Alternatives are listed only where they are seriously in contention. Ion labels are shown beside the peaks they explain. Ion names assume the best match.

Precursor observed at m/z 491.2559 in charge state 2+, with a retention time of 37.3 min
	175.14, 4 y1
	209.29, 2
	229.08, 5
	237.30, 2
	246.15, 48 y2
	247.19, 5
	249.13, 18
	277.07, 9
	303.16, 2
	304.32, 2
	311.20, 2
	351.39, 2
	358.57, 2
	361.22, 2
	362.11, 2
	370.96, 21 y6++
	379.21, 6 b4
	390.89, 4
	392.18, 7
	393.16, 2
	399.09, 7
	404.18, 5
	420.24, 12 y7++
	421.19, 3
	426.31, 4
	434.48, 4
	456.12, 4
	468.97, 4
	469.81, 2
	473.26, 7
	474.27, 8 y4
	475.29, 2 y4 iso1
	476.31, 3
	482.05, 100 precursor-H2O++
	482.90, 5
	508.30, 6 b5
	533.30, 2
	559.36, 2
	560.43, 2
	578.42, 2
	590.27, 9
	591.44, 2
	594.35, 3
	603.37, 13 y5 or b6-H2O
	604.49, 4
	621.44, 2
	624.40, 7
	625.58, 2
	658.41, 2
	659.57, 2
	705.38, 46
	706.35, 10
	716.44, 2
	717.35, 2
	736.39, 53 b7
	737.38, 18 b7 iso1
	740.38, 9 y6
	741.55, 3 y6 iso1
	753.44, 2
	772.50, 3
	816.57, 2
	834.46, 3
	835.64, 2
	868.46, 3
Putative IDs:
* AAVHELDAR (60%)
* AAVHEIDAR (35%)
I/L variants: identical fragment masses.
Neutral mass: 980.497 Da

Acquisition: The sample derives from Myxococcus xanthus DK 1622. Sample details: strain: DK1622; material: colony cells from interaction zone; medium: CTT agar (1.5%); pairing: wild type with wild type (non-boundary); genotype: wild type. Proteins were cut into peptides with trypsin. Peptides were fragmented with CID and the spectra were recorded on LTQ Orbitrap Velos. Fragment masses are of low resolution, good to about 0.5 m/z.